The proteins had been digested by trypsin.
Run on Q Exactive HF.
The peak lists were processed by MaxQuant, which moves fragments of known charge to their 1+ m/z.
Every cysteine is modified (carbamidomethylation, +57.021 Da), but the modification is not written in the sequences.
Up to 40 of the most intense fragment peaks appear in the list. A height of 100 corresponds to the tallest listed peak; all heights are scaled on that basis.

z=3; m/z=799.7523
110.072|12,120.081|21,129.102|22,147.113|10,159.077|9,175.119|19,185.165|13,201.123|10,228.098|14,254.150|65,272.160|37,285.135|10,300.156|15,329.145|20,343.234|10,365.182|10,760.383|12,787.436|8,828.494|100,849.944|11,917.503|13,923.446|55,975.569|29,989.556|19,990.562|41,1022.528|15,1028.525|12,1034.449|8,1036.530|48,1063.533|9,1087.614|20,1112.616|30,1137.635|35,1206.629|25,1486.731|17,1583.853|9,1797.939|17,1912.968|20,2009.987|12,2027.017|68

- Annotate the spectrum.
  175.119 is y1 +R; 828.494 is y8; 975.569 is y9 +F; 1112.616 is y10 +H; 1583.853 is y14; 849.944 is y15++ +D; 1797.939 is y16 +V; 1912.968 is y17 +D; 2027.017 is y18 +N; 1063.533 is y19++ +V; 159.077 is b2 +AS; 272.160 is b3 +L; 2009.987 is y18-NH3; 254.150 is b3-H2O; 201.123 is SL internal; 285.135 is HF internal; 329.145 is VND internal; 110.072 is Imm-H; 120.081 is Imm-F

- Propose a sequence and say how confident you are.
  ASLVNDVDDVEKHFPGTLTAIR (99%)

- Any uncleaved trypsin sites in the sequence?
  Total missed: 1 (after K12).

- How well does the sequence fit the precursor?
  From the calculated m/z, 799.7518, an error of +0.6 ppm follows.

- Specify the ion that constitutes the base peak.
  m/z 828.494 is y8: the last 8 residues (PGTLTAIR), charge 1+.